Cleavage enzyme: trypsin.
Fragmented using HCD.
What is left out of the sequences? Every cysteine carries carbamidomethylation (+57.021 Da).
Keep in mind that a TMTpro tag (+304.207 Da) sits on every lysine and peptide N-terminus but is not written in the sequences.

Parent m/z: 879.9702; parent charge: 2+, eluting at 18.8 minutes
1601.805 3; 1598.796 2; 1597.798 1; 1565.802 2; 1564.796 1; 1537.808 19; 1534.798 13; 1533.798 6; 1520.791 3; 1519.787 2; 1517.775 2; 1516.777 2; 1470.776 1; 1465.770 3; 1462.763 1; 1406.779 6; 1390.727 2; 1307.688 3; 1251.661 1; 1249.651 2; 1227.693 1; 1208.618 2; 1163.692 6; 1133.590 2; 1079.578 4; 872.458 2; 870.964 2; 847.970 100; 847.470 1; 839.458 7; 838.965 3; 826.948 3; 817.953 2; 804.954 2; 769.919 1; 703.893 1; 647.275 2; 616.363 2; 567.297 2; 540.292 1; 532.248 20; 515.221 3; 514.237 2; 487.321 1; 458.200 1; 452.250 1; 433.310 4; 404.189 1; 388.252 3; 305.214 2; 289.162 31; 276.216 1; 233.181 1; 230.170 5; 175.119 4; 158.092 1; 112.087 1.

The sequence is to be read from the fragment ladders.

Precursor: m/z 879.9702; charge: 2+; neutral mass: 1757.926 Da.

y series, C-terminal end first, starting from the mass of water plus a proton (19.018):
y1 175.119: +156.101 = R
y(n) 289.162: +114.043 = a mass that would fit N, or G + G
y(n) 404.189: +115.027 = D
y(n) 532.248: +128.059 = Q
y(n) 647.275: +115.027 = D
y(n) 1079.578: +432.303 = K(+304.21)
y(n) 1208.618: +129.040 = E
y(n) 1307.688: +99.070 = V
From the end of the y ladder to the whole peptide (MH+): 451.25 = M(+15.99) with the terminal +304.21

b ions in order from the N-terminus, measured from a proton (1.007):
b1 452.250: +451.243 = M(+15.99) with the terminal +304.21
b(n) 1227.693: +775.443 = a stretch of undetermined residues
b(n) 1470.776: +243.083 = a gap that may be D + Q, or E + N, or G + W (this step gives no order)
Interval from the last b ion to the full peptide (MH+ less H2O): 270.15 = a gap that may be N + R (this step gives no order)

That gives M[Oxidation]VEKDQD[gap 114.043]R; these steps do not settle the rest.

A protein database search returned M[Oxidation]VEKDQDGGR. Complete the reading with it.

GG accounts for the 114.043 gap (calc. 114.043).
Peptide mass: 1757.923 Da (calculated).

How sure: high
Fragment assignments: Imm-R-NH3 = 112.09; y1-NH3+ = 158.09; y1+ = 175.12; y3+ = 289.16; cleaved tag = 305.21; y4+ = 404.19; b1+ = 452.25; b2-CH4SO+ = 487.32; y5-H2O+ = 514.24; y5-NH3+ = 515.22; y5+ = 532.25; y7++ = 540.29; b3-CH4SO+ = 616.36; y6+ = 647.28; p-CH4SO++ = 847.97; p-H2O++ = 870.96; y7+ = 1079.58; b5-CH4SO+ = 1163.69; y8+ = 1208.62; b5+ = 1227.69; y9+ = 1307.69; b7-CH4SO+ = 1406.78; b7+ = 1470.78